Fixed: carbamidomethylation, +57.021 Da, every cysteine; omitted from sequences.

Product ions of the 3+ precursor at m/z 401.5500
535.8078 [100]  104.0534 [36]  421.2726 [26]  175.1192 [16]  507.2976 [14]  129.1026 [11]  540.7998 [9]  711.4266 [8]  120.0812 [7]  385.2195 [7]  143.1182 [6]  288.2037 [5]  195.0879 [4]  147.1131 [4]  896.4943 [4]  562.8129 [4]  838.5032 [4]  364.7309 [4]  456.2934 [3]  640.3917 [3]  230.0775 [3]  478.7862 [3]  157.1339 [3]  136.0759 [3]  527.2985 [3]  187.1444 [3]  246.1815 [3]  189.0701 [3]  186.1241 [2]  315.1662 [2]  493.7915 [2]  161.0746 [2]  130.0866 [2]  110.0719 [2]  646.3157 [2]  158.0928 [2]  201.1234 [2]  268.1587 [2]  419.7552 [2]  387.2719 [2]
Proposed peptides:
1) MGGDIANRVLR with an M+1 precursor: highly likely, 90%
Elemental formula: C49H88N18O15S
Calculated mass: 1200.6397 Da
Matched intensity: 71%
Protein match: Proliferation-associated protein 2G4 (PA2G4, Q9UQ80)
Position in protein: 23-33
Species: Homo sapiens
Neutral mass: 1201.628 Da (M+1 peak)
Residues the ladder does not order: A6-R8
Annotated peaks: [(104.0534, "imm(M)"), (158.0928, "y1-NH3"), (161.0746, "a2"), (175.1192, "y1"), (189.0701, "b2"), (230.0775, "internal-GGD"), (288.2037, "y2"), (364.7309, "y6++"), (387.2719, "y3"), (421.2726, "y7++"), (478.7862, "y8++"), (507.2976, "y9++"), (527.2985, "y10-NH3++"), (535.8078, "y10++"), (640.3917, "y5-NH3"), (711.4266, "y6-NH3")]

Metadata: The analysed material came from Homo sapiens. Sample conditions: strain: K562; material: cytoplasmic fraction; extract: total protein; method: nanoLC-MS/MS Q Exactive Plus, data-dependent. The protease here was trypsin. The method of fragmentation was HCD.